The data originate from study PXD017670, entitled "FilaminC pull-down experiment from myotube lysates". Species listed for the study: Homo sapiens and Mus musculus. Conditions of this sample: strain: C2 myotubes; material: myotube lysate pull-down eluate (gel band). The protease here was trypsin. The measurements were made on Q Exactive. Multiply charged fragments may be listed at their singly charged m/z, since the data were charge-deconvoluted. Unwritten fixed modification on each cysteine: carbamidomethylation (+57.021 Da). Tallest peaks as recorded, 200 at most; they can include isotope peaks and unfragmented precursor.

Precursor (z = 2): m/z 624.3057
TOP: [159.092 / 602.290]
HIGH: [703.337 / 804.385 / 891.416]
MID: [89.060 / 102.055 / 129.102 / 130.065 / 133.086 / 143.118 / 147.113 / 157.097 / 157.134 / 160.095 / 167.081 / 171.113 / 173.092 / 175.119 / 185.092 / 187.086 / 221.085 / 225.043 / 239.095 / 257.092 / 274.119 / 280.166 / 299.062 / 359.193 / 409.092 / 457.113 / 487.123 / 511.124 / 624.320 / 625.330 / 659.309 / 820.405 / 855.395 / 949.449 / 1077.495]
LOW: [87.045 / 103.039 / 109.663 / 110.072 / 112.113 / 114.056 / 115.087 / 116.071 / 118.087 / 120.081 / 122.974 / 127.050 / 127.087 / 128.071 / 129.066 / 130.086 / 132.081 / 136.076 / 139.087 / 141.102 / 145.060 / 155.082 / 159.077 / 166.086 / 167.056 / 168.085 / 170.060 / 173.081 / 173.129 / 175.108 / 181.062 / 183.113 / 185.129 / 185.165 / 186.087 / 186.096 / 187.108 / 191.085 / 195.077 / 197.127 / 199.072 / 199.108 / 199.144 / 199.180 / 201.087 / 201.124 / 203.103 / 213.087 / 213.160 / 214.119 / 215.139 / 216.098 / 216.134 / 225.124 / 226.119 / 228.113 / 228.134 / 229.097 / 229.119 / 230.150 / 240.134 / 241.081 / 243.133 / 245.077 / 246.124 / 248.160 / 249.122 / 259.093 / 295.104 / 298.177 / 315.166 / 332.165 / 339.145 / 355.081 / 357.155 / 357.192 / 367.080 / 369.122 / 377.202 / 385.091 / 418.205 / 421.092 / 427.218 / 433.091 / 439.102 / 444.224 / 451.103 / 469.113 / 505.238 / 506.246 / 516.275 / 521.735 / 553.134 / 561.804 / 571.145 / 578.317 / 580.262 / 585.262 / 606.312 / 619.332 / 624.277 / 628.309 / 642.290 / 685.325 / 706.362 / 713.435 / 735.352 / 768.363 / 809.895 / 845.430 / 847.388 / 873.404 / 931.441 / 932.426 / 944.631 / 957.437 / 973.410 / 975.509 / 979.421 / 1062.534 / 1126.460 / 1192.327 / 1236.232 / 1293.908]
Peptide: GIWSTTPSNER
ID confidence: 0.99
Elemental formula: C53H82N16O19
Calculated mass: 1246.5942 Da
Mass error: +2.1 ppm
Matched intensity: 49%
Neutral mass: 1246.597 Da
Order taken from the database: G1-I2, N9-E10
Explained peaks:
102.055,imm(E)
143.118,a2
157.097,internal PS-CO
159.092,imm(W)
160.095,imm(W) isotope
167.081,internal PS-H2O
168.085,internal PS-H2O isotope
171.113,b2
175.108,internal TT-CO
175.119,y1
185.092,internal PS
199.108,internal TP
203.103,internal TT
246.124,internal WS-CO
274.119,internal WS
357.192,b3
418.205,y3
444.224,b4
505.238,y4
585.262,y5-NH3
602.290,y5
628.309,b6-H2O
685.325,y6-H2O
703.337,y6
804.385,y7
873.404,y8-H2O
891.416,y8
1077.495,y9